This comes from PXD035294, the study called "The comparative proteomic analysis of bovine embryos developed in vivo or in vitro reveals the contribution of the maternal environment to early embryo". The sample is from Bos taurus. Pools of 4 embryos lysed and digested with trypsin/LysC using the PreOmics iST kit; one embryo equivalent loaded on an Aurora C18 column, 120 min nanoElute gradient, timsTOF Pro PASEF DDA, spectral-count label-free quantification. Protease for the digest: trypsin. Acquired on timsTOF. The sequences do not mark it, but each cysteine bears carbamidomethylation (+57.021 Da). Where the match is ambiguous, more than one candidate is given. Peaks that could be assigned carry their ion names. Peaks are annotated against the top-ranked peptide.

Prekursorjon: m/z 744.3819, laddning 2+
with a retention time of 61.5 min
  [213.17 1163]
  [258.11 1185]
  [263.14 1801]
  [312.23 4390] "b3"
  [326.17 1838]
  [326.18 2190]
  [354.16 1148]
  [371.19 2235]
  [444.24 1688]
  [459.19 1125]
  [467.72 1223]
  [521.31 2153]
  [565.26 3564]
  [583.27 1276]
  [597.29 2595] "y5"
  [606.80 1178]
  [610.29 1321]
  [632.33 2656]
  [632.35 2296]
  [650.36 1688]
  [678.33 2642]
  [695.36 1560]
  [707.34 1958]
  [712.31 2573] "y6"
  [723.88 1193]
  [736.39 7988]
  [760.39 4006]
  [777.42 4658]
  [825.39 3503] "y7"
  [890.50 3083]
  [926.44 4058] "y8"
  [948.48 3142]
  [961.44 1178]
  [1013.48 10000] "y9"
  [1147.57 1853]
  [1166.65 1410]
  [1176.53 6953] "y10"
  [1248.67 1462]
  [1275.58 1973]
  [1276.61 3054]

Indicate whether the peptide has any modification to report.
Negative.

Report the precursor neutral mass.
Take the m/z, subtract 1.00728, multiply what remains by 2, and you get 1486.749 Da.

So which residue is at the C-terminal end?
That is lysine (K).

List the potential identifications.
1. LVVYSTIDDSTFK (high, 99%)

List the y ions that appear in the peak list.
y5, y6, y7, y8, y9 and y10.

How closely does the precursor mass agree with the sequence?
Calculated m/z 744.3850 implies an error of -4.2 ppm.